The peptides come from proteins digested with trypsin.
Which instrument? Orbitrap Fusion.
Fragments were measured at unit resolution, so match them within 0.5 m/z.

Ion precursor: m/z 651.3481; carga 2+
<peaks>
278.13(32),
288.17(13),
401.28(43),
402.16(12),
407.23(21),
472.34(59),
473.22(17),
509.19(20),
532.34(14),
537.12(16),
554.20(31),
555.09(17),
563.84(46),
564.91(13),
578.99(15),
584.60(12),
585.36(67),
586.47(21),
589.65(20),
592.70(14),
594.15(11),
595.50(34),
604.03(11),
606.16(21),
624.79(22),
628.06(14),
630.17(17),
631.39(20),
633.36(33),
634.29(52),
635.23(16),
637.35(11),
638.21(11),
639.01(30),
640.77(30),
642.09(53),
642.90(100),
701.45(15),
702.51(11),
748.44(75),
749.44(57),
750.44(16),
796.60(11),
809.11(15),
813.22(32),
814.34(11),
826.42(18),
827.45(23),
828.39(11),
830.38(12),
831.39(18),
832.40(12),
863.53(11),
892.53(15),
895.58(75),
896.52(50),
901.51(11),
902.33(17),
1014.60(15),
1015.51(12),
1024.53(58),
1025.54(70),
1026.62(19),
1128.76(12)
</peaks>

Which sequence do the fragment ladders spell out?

A precursor at m/z 651.3481 with charge 2+ means a neutral mass of 1300.682 Da.

Here is the y series, read from the C-terminus and starting from water plus a proton (19.018):
y2 288.17: +269.15 = a gap consistent with L/I + R
y3 401.28: +113.11 = L/I
y4 472.34: +71.06 = A
y5 585.36: +113.02 = L/I
y6 748.44: +163.08 = Y
y7 895.58: +147.14 = F
y8 1024.53: +128.95 = E
Remainder from the last y ion to MH+: 277.16 = a gap consistent with N + Y

b ladder from the N-terminus, baseline proton = 1.007:
b2 278.13: +277.12 = a gap consistent with N + Y
b3 407.23: +129.10 = E
b4 554.20: +146.97 = F
b6 830.38: +276.18 = a gap consistent with E + F, or E + M(+15.99), or L/I + Y
b7 901.51: +71.13 = A
b8 1014.60: +113.09 = L/I
Delta (MH+ - H2O - last b): 269.08 = a gap consistent with L/I + R

These steps get as far as <277.12>EFYLAL<269.15>, leaving the gaps open. I and L are not distinguished.

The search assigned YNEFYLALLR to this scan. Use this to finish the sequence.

277.12 Da is YN, whose residues add up to 277.106.
269.15 Da is LR, whose residues add up to 269.185.
The whole peptide comes to 1300.682 Da, against 1300.682 measured.

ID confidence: 0.99
Interpreted peaks: y7 at 895.58 | y6 at 748.44 | y5 at 585.36 | y4 at 472.34 | y8 at 1024.53 | precursor-H2O²⁺ at 642.09 | y7 iso1 at 896.52 | y3 at 401.28 | b2 at 278.13 | b4 at 554.20 | y5 iso1 at 586.47 | b3 at 407.23 | y4 iso1 at 473.22 | b4-NH3 at 537.12 | b8 at 1014.60 | y2 at 288.17 | y3 iso1 at 402.16 | b6 at 830.38 | b8 iso1 at 1015.51 | b7 at 901.51